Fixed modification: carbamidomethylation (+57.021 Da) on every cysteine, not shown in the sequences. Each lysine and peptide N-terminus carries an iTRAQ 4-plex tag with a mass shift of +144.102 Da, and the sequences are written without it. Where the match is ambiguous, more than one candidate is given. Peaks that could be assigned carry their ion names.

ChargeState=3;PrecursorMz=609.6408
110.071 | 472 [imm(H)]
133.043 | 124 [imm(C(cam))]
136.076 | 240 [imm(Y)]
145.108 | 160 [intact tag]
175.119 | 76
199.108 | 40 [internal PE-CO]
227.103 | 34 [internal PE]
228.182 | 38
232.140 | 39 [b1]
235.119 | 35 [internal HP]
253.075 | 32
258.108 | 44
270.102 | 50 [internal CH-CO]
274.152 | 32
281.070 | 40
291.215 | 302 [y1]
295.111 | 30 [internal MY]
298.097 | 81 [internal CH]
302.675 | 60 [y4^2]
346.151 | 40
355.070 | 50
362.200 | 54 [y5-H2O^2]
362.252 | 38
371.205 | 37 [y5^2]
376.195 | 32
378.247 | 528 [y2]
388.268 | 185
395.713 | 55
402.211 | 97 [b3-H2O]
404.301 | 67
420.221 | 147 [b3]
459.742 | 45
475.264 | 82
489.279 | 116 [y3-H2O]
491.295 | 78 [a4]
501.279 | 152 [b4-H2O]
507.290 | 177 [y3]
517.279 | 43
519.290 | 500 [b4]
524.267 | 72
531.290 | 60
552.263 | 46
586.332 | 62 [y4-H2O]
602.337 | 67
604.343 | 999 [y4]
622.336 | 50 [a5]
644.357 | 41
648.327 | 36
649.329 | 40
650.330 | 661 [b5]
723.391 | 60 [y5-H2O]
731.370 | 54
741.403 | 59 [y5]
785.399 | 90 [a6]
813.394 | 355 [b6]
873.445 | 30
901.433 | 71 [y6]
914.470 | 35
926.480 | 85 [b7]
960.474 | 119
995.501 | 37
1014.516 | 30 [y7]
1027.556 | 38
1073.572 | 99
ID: SSTVMYICHPESK
Certainty: 0.99
Modified residues: only the fixed ones
Elemental formula: C73[13C]6H127N19[15N]2O24S2
Theoretical neutral mass: 1825.8946 Da
Error: +3.3 ppm
Matched intensity: 78%
Cleavages seen: 11 of 12
Order not fixed by the main ion series: S2-T3

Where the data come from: Organism: Mus musculus. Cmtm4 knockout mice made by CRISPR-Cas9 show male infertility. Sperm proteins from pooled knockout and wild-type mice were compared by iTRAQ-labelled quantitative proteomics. Sample details: material: sperm; itraq mix: Cmtm4 knockout and wild type. Proteolysis: trypsin. MS instrument: Q Exactive.